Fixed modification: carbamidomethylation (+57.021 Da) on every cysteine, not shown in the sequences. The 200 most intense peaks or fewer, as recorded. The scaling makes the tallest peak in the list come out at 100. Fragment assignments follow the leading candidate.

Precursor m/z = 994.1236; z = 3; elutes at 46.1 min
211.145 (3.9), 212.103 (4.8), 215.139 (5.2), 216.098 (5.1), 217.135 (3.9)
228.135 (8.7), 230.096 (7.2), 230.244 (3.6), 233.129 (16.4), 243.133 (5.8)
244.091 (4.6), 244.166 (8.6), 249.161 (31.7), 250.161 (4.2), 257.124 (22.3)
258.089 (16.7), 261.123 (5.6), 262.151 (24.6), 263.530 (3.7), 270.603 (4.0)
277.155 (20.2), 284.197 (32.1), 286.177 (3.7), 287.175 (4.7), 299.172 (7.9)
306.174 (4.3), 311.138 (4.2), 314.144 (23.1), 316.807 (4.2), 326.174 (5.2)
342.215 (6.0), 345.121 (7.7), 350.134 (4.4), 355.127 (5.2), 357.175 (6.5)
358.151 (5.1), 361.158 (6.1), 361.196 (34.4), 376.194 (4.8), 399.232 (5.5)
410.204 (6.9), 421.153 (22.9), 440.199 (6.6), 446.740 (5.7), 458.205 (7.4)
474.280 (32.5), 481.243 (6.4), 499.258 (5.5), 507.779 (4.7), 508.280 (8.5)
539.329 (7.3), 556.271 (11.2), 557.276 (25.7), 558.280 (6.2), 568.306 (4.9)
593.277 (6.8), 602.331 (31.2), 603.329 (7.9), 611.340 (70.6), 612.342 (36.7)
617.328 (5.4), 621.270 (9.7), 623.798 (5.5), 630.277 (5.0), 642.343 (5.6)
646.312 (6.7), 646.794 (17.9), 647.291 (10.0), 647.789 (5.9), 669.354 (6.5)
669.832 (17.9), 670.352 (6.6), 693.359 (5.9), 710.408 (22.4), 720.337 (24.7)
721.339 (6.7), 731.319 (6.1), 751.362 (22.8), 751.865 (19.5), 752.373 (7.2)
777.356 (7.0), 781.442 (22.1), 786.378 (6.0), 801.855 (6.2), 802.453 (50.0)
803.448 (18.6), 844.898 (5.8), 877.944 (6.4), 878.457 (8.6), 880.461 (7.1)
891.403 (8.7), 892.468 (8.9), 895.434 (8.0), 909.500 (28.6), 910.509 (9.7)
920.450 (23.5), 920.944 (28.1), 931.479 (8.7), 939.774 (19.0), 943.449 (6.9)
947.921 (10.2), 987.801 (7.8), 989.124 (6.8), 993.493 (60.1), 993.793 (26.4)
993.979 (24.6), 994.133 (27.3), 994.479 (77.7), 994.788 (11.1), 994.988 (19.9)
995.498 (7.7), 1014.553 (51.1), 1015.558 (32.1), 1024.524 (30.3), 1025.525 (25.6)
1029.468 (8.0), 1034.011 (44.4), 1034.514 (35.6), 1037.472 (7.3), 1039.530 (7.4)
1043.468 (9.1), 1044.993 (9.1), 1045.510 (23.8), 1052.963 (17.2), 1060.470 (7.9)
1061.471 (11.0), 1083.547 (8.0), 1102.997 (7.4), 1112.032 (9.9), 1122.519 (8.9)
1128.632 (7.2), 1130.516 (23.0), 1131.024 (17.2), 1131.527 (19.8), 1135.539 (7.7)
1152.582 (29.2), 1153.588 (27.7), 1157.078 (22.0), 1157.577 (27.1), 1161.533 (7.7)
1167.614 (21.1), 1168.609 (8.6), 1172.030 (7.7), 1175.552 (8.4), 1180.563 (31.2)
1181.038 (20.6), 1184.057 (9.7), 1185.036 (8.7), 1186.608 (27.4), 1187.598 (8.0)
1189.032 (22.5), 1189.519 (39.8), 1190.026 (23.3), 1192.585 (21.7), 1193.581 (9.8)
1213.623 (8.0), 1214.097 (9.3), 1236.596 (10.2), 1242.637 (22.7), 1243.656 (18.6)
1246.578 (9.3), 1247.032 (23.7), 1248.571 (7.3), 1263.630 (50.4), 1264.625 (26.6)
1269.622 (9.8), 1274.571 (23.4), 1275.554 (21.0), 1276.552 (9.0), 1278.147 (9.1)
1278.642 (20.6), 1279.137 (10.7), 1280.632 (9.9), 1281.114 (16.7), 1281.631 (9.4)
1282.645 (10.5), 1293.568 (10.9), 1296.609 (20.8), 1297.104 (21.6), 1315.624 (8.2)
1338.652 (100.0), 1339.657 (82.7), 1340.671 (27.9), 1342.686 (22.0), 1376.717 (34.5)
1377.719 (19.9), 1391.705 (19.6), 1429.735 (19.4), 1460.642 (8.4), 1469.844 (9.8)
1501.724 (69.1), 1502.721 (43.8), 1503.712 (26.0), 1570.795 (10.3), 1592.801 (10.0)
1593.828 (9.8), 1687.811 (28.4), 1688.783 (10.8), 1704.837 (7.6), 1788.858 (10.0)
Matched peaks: y11 = 1338.65 | y11 isotope = 1339.66 | y4 = 611.34 | y12 = 1501.72 | y10-H2O = 1263.63 | y12 isotope = 1502.72 | y4 isotope = 612.34 | y2 = 361.20 | y3 = 474.28 | y8 = 1024.52 | y9 = 1152.58 | y7 = 909.50 | y13 = 1687.81 | y11 2nd isotope = 1340.67 | y9 isotope = 1153.59 | precursor 3+ isotope = 994.13 | y10-H2O isotope = 1264.63 | precursor 3+ = 993.79 | y12 2nd isotope = 1503.71 | internal PCSLV = 557.28 | y8 isotope = 1025.53 | b6 = 720.34 | b11-H2O = 1274.57 | y18 2+ = 1130.52 | b3 = 421.15 | y12 2+ = 751.36 | y5 = 710.41 | y6 = 781.44 | b11-NH3 = 1275.55 | y18 2+ 2nd isotope = 1131.53 | y12 2+ isotope = 751.87 | y11 2+ = 669.83 | y18 2+ isotope = 1131.02 | a2 = 233.13 | b9-NH3 isotope = 1061.47 | y20 2+ = 1236.60 | y14 = 1788.86 | y7 isotope = 910.51 | b5 = 621.27 | y16 2+ = 1044.99 | b11-NH3 isotope = 1276.55 | y7-NH3 = 892.47 | b8 = 891.40 | b12-H2O = 1460.64 | b9-NH3 = 1060.47 | internal QAV = 299.17 | precursor-H2O 3+ = 987.80 | internal PCS = 345.12 | internal PCSL = 458.21 | y12 2+ 2nd isotope = 752.37 | b7 = 777.36 | y15-NH3 2+ = 943.45 | a5 = 593.28 | b6 isotope = 721.34 | internal PCSLV isotope = 558.28 | y7-NH3 2+ = 446.74 | b2 = 261.12 | internal GNW = 358.15 | internal YGE = 350.13 | y4 2+ = 306.17
Proposed peptides:
  YPCSLVGNWNTWYGEQDQAVHLWR as its M+1 isotope [strong]
Formula: C136H187N37O38S; Theoretical neutral mass: 2978.3558 Da; Intensity explained: 40%; Species: Homo sapiens; Order not fixed by the main ion series: Y1-P2, W9-N10, G14-E15, W23-R24

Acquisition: The specimen is from Homo sapiens. The sample: run type: fraction series; strain: Hep3B; material: cells; health: hepatocellular carcinoma; method: Q Exactive, data-dependent LC-MS/MS; fraction: fraction 13. Spectra were acquired by HCD fragmentation.